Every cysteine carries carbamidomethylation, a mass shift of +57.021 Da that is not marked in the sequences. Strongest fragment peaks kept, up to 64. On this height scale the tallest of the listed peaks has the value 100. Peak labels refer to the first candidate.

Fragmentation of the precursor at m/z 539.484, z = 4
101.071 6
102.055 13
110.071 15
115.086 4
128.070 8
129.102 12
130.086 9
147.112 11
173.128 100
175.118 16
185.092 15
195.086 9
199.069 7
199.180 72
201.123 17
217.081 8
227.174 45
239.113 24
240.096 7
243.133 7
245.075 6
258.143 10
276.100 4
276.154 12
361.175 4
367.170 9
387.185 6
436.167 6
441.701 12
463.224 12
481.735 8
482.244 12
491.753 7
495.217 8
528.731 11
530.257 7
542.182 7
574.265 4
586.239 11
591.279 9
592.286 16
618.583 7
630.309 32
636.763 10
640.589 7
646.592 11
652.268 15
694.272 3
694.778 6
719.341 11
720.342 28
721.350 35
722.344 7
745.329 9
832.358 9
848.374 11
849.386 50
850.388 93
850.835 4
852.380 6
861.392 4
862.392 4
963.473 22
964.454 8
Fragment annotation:
147.112 y1 +K
276.154 y2 +E
630.309 y5 +PQE
745.329 y6 +D
441.701 y7²⁺ +H
528.731 y9²⁺ +SS
586.239 y10²⁺ +D
636.763 y11²⁺ +T
694.272 y12²⁺ +D
618.583 y16³⁺
652.268 y17³⁺ +T
201.123 b2 +SL
129.102 y1-H2O
130.086 y1-NH3
258.143 y2-H2O
387.185 y3-H2O
173.128 a2
367.170 internal THQ
101.071 Q immonium
102.055 E immonium
110.071 H immonium
Sequence: SLTHQSNDTDSSHDPQEEK
How sure: 0.99
Mods: none
Formula: C85H131N27O39
Matched intensity: 34%
Protein: Pre-mRNA-splicing regulator WTAP (WTAP, Q15007)
Position in protein: 348-366
Organism: Homo sapiens
Order not fixed by the main ion series: S1-L2, H4-N7, P15-E17

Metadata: Source organism: Homo sapiens. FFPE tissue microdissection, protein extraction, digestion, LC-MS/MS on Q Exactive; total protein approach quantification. Experimental condition: material: colorectal tissue, microdissected cells (FFPE); clinical group: cancer. Spectra were acquired by HCD fragmentation.